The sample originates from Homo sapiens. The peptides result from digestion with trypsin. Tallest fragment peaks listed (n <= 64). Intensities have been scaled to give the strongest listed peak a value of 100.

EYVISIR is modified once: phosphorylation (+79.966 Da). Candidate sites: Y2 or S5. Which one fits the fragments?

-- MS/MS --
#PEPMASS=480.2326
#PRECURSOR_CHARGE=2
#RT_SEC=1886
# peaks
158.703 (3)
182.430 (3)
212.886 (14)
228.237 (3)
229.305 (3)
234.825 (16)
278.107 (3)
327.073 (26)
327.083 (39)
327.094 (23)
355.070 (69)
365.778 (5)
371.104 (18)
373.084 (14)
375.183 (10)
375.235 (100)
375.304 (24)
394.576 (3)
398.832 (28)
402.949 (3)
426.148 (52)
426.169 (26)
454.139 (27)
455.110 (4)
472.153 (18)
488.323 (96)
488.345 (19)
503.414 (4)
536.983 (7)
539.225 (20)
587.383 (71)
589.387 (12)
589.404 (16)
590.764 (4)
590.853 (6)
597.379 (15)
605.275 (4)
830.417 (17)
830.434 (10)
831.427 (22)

It is Y2, and not S5, that fits y3 at 375.235, y4 at 488.323 and y5 at 587.383. The site is Y2: EY(ph)VISIR.

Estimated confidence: 98%
Peaks accounted for:
- b2-H2O, 355.070
- b2, 373.084
- y3, 375.235
- b3-H2O, 454.139
- b3, 472.153
- y4, 488.323
- y5, 587.383
- y6, 830.417